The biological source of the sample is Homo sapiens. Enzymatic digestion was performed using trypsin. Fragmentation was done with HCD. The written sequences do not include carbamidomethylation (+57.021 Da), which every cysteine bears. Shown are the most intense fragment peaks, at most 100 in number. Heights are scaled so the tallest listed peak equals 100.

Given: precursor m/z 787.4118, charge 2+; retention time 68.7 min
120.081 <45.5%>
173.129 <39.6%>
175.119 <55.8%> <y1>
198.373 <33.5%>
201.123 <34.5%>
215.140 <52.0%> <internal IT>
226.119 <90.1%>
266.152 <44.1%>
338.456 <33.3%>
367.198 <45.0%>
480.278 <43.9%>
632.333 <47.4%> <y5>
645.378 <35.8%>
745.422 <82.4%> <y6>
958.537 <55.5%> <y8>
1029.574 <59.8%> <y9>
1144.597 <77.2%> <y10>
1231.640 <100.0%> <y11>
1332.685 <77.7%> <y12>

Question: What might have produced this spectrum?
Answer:
#1 AGITSDANVLTNELR, 99%

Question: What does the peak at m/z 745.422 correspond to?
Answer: m/z 745.422 is y6: the last 6 residues (LTNELR), charge 1+.

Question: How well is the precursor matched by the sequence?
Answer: Calculation gives m/z 787.4127, hence an error of -1.1 ppm.

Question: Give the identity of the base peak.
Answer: The signal at m/z 1231.640 is annotated y11: the last 11 residues (SDANVLTNELR), charge 1+.